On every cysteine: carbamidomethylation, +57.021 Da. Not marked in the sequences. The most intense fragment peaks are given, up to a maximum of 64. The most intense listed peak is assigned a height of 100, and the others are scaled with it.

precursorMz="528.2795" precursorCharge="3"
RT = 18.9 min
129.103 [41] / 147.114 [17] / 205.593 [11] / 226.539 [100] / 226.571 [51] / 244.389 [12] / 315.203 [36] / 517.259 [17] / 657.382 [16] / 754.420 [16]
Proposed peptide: GKGHHPQSPWGVPAK
Probability correct: 90%
Modifications: none; Calculated monoisotopic mass: 1581.8164 Da; Mass error: +0.1 ppm; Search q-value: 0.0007; Neutral mass: 1581.817 Da; Residues whose order the peaks leave open: G1-H5, P6-S8, W10-V12, P13-A14
Labelled peaks:
| m/z | ion |
|---|---|
| 129.103 | y1-H2O |
| 147.114 | y1 |
| 315.203 | y3 |
| 517.259 | b5 |
| 657.382 | y6 |
| 754.420 | y7 |

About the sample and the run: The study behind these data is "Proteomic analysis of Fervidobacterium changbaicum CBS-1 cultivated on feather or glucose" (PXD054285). The specimen is from Fervidobacterium changbaicum. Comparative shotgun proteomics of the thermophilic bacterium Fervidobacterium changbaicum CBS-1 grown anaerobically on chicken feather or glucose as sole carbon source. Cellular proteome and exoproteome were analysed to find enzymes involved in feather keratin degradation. The sample: strain: CBS-1; genome: CP026721. The enzyme used for digestion was trypsin. Instrument for these spectra: Orbitrap Exploris 480.